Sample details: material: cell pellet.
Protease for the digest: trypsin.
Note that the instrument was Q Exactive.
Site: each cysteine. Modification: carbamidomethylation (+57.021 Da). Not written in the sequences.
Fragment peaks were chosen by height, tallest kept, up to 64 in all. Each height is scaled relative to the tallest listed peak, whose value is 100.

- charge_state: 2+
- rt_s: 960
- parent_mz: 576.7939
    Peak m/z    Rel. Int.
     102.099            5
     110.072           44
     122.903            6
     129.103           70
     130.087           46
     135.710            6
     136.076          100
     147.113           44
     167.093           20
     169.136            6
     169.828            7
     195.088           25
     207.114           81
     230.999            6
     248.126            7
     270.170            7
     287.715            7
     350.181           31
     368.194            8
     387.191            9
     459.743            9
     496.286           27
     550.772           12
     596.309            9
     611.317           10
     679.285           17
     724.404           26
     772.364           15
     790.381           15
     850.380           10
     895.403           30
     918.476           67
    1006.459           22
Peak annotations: 147.113 -> y(1) +K; 611.317 -> y(6); 724.404 -> y(7) +I; 918.476 -> y(9) +GH; 459.743 -> y(9)(2+); 679.285 -> b(6); 1006.459 -> b(10); 129.103 -> y(1)-18; 130.087 -> y(1)-17; 207.114 -> a(2); 167.093 -> internal GH-28; 195.088 -> internal GH; 110.072 -> immonium H; 136.076 -> immonium Y
Likeliest peptide: AYGHIDAGAKK plus a sodium ion in place of a proton (+21.982 Da), site not determined
Reliability: very likely
Could also be: n/a